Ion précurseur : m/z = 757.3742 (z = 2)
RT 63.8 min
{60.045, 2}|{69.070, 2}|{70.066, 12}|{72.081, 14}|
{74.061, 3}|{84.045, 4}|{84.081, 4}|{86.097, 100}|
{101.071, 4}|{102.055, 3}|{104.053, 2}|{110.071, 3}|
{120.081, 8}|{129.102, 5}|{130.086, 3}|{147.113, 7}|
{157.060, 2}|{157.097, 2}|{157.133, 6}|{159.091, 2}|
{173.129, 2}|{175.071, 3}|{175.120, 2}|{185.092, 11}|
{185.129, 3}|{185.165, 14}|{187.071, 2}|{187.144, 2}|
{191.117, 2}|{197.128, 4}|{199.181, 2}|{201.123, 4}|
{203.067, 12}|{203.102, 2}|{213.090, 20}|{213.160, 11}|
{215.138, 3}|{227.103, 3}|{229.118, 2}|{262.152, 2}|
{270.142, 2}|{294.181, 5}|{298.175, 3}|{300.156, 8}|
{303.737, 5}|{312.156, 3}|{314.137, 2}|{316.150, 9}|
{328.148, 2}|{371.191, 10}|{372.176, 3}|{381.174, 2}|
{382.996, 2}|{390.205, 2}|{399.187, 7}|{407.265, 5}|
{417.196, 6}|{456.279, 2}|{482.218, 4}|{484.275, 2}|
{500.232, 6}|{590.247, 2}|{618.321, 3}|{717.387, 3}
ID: SDLTTPESFELFK - secure
PTMs: none | Explained intensity: 62% | Cleavages seen: 6 of 12 | Residues the ladder does not order: S1-D2, T5-E10
Annotation:
- imm L/I, 86.097
- b_2, 203.067
- imm P, 70.066
- int(TT-H2O), 185.092
- b_3, 316.150
- imm F, 120.081
- b_4-H2O, 399.187
- y_1, 147.113
- b_5-H2O, 500.232
- b_4, 417.196
- y_1-H2O, 129.102
- y_3, 407.265
- y_2, 294.181
- imm K-NH3, 84.081
- int(LT-H2O), 197.128
- imm E-H2O, 84.045
- int(DL-CO), 201.123
- imm E, 102.055
- imm T, 74.061
- int(LT), 215.138
- int(PE), 227.103
- y_1-NH3, 130.086
- a_2, 175.071
- a_1, 60.045
- int(LT-CO), 187.144
- int(DL), 229.118
- int(PESFE), 590.247
- int(TT), 203.102
- int(PES), 314.137
- int(FEL), 390.205
- int(TPE), 328.148
Apparently also in the isolation window: AIDALWQVGEGISR [z=2] - y_1 175.120, b_2 185.129, y_2 262.152, b_3 300.156, b_4 371.191, b_5 484.275, y_6 618.321, y_7 717.387

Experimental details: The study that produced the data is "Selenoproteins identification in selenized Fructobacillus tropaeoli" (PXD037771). The sample derives from Fructobacillus tropaeoli. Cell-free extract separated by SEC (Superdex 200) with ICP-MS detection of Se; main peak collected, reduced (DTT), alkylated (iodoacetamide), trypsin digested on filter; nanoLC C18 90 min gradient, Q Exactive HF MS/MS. Proteolysis: trypsin. Note that the data were acquired on Q Exactive HF with HCD fragmentation.